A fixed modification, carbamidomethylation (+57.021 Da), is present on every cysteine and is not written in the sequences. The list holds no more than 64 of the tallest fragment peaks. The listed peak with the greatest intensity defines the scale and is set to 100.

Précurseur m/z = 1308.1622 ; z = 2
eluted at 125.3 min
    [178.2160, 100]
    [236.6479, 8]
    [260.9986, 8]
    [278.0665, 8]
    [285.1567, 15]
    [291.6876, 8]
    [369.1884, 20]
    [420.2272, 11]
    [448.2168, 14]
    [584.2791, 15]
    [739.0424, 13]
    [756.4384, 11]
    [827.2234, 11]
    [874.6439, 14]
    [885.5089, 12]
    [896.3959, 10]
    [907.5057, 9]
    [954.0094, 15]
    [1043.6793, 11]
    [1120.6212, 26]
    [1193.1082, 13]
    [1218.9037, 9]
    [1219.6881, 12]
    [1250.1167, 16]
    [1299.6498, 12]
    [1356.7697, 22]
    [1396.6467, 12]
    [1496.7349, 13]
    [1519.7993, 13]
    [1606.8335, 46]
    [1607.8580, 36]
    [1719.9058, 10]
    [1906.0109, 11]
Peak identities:
- y3, 369.1884
- y5, 584.2791
- y8, 907.5057
- y10, 1120.6212
- y11, 1219.6881
- y12, 1356.7697
- y13, 1519.7993
- y14, 1606.8335
- y15, 1719.9058
- y16, 1906.0109
- b3, 285.1567
- b4, 448.2168
- b7, 896.3959
- b11, 1396.6467
- y21-NH3++, 1250.1167
- a4, 420.2272
- precursor-NH3++, 1299.6498
Candidate: VANYFDWISYHVGRPLISQHNV (confident, 99%)
Mods: none
Chemical formula: C122H175N33O32
Calculated mass: 2614.3081 Da
Cleavages seen: 12 of 21
Order not shown by the fragments: V1-N3, F5-D6, G13-R14, P15-I17, S18-Q19, H20-V22

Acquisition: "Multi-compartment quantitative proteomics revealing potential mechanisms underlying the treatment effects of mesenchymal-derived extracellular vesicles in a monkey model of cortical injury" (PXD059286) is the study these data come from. Sample: Macaca mulatta. Conditions of this sample: material: depleted plasma; health: cortical injury of primary motor cortex; time: 14 days after injury (before second infusion). The peptides come from proteins digested with trypsin. Peptides were fragmented with HCD and the spectra were recorded on Orbitrap Fusion Lumos.